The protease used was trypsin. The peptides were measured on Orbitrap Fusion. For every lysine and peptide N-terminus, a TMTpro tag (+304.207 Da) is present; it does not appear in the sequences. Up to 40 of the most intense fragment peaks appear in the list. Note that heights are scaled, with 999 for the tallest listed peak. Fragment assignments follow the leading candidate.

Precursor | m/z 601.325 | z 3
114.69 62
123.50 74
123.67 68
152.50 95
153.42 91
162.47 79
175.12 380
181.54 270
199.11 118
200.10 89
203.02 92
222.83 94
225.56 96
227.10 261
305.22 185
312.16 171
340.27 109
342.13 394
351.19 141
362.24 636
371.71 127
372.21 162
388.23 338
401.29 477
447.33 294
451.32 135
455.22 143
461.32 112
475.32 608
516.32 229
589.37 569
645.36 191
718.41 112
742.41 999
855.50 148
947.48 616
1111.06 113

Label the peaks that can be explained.
| m/z | ion |
|---|---|
| 175.12 | y1 |
| 401.29 | y3 |
| 516.32 | y4 |
| 645.36 | y5 |
| 742.41 | y6 |
| 371.71 | y6^2 |
| 855.50 | y7 |
| 362.24 | b1 |
| 475.32 | b2 |
| 589.37 | b3 |
| 718.41 | b4 |
| 947.48 | b7 |
| 447.33 | a2 |
| 199.11 | internal PE-CO |
| 227.10 | internal PE |
| 342.13 | internal PED |
| 455.22 | internal DLPE |
| 305.22 | tag ion |

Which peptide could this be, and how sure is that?
GINEGGDLPEDLLR (prob. 0.99)

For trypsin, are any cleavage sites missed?
Count: 0.